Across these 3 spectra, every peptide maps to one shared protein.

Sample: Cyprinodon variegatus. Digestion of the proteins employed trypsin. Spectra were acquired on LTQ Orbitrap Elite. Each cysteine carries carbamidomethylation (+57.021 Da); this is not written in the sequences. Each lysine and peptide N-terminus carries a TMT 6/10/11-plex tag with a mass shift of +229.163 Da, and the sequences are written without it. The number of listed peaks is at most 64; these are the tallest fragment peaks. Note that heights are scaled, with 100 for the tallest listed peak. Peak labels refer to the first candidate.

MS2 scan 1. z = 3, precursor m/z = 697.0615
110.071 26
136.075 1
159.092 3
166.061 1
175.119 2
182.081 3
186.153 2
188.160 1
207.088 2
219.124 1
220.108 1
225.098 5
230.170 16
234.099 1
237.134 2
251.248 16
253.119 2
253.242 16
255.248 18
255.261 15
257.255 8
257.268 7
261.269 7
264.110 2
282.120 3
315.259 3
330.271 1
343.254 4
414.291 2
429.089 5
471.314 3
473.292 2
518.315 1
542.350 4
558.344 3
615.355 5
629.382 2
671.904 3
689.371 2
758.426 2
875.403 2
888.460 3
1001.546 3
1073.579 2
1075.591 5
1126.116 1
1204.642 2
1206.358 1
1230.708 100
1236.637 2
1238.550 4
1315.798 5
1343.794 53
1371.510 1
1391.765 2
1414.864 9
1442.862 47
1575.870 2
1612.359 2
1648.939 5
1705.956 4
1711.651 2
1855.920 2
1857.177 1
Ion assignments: 182.081 -> y(1) +Y, 253.119 -> y(2) +A, 343.254 -> b(1) +I, 414.291 -> b(2) +A, 471.314 -> b(3) +G, 542.350 -> b(4) +A, 629.382 -> b(5) +S, 758.426 -> b(6) +E, 558.344 -> b(7)++ +K, 1230.708 -> b(8) +D, 1343.794 -> b(9) +I, 1442.862 -> b(10) +V, 1648.939 -> b(12)-H2O, 1705.956 -> b(13)-H2O, 315.259 -> a(1), 1315.798 -> a(9), 1414.864 -> a(10), 207.088 -> internal HS-H2O, 225.098 -> internal HS, 237.134 -> internal VH, 264.110 -> internal HSG-H2O, 282.120 -> internal HSG, 473.292 -> internal KD, 689.371 -> internal SEKD, 110.071 -> imm H, 136.075 -> imm Y, 230.170 -> cleaved tag
Proposed peptide: IAGASEKDIVHSGLAY
Estimated confidence: 99%

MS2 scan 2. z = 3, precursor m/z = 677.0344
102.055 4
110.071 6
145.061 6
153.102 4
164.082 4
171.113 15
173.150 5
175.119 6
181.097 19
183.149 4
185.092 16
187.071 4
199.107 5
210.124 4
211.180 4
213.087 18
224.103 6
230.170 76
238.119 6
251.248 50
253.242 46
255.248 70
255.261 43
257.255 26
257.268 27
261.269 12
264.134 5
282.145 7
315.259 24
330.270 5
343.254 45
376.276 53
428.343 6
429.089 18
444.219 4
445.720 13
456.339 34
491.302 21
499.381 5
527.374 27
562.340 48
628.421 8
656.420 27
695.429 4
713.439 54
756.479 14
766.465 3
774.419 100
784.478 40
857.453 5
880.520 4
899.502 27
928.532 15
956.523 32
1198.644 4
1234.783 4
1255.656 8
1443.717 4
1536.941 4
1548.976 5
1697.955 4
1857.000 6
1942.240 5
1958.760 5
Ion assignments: 376.276 -> y(1) +K, 491.302 -> y(2) +D, 562.340 -> y(3) +A, 774.419 -> y(5) +PD, 343.254 -> b(1) +I, 456.339 -> b(2) +I, 527.374 -> b(3) +A, 656.420 -> b(4) +E, 713.439 -> b(5) +G, 784.478 -> b(6) +A, 899.502 -> b(7) +N[+0.9840], 956.523 -> b(8) +G, 857.453 -> y(6)-H2O, 695.429 -> b(5)-H2O, 766.465 -> b(6)-H2O, 315.259 -> a(1), 428.343 -> a(2), 499.381 -> a(3), 628.421 -> a(4), 756.479 -> a(6), 928.532 -> a(8), 171.113 -> internal PT-CO, 181.097 -> internal PT-H2O, 185.092 -> internal PD-CO, 187.071 -> internal EG, 199.107 -> internal PT, 213.087 -> internal PD, 102.055 -> imm E, 230.170 -> cleaved tag
Proposed peptide: IIAEGAN[+0.9840]GPTTPDADK
Estimated confidence: 99%

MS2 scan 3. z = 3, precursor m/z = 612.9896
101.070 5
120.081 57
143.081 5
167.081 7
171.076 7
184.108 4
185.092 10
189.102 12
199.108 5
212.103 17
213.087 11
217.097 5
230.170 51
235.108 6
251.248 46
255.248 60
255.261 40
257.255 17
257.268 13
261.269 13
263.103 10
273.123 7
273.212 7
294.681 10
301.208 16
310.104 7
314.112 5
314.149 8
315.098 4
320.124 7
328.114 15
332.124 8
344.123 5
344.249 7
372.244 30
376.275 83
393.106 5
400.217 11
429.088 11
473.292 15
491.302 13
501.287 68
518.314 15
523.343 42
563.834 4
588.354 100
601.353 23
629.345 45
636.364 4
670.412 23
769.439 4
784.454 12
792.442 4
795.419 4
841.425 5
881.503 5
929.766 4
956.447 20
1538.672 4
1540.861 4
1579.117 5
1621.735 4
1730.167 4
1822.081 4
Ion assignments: 376.275 -> y(1) +K, 523.343 -> y(2) +F, 670.412 -> y(3) +F, 784.454 -> y(4) +N, 881.503 -> y(5) +P, 301.208 -> b(1) +A, 372.244 -> b(2) +A, 501.287 -> b(3) +E, 629.345 -> b(4) +Q, 841.425 -> b(6) +PD, 956.447 -> b(7) +D, 273.212 -> a(1), 344.249 -> a(2), 473.292 -> a(3), 601.353 -> a(4), 184.108 -> internal PN-CO, 185.092 -> internal PD-CO, 212.103 -> internal PN, 213.087 -> internal PD, 328.114 -> internal PDD, 101.070 -> imm Q, 120.081 -> imm F, 230.170 -> cleaved tag
Proposed peptide: AAEQPDDPNFFK
Estimated confidence: 99%

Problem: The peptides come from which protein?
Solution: Glutamate dehydrogenase (A0A3Q2DEG7).

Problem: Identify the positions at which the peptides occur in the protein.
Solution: AAEQPDDPNFFK (41-52), IIAEGANGPTTPDADK (353-368), IAGASEKDIVHSGLAY (450-465).

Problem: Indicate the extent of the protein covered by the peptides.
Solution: Of 511 residues, they cover 44 (9%).